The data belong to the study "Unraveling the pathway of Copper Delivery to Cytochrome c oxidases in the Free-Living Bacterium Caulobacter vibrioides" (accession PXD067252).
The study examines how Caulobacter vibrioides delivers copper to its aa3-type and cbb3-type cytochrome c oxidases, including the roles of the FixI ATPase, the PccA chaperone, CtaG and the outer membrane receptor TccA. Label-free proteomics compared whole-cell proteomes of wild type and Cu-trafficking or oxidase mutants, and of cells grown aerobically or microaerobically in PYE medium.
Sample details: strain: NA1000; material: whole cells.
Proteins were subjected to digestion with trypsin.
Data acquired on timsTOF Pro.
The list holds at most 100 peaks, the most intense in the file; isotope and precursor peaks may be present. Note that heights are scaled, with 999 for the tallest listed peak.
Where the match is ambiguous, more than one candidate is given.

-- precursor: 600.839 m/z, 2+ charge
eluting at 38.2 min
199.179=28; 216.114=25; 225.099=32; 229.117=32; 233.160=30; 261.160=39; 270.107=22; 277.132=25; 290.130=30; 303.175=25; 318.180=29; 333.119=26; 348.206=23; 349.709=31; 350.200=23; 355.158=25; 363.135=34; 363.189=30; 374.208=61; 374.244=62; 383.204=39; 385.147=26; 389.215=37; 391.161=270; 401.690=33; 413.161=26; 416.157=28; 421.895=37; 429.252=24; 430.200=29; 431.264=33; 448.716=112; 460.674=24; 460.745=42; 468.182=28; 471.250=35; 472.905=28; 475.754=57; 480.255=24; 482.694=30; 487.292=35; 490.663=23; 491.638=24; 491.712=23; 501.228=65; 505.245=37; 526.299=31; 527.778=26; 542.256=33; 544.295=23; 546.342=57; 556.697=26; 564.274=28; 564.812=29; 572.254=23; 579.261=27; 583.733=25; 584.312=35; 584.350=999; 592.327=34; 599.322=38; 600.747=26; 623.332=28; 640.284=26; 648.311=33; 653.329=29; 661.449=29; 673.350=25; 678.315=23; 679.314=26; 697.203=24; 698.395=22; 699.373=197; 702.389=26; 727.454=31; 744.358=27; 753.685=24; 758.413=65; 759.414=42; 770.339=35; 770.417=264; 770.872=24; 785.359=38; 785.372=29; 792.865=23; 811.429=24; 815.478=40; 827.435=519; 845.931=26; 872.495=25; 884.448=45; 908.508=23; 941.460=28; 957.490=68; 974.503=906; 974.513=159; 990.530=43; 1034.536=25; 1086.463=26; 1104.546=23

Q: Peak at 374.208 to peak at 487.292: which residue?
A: Subtraction gives 113.084, which matches the residue mass of leucine or isoleucine (L/I) (113.084).

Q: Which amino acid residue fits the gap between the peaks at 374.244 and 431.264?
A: The gap equals 57.020 and corresponds to glycine (G), which has a residue mass of 57.021.

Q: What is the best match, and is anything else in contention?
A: LIFGADPIAAGR
Conf.: firm, 99%

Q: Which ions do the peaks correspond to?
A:
199.179	a2+
261.160	int. IF
303.175	y3+
318.180	int. IFG
374.208	y4+
374.244	b3+
389.215	int. IFGA
391.161	int. FGAD
431.264	b4+
487.292	y5+
544.295	y11++
584.350	y6+
592.327	parent-NH3++
699.373	y7+
770.417	y8+
827.435	y9+
957.490	y10-NH3+
974.503	y10+

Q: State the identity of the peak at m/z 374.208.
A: m/z 374.208, ion y4+, the last 4 residues (AAGR), charge 1+.

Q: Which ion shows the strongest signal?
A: The identity of the m/z 584.350 peak is y6+: the last 6 residues (PIAAGR), charge 1+.

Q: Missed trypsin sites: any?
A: No missed cleavages.

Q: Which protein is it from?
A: Inositol transport ATP-binding protein IatA (iatA, A0A0H3C4W6), residues 304 to 315.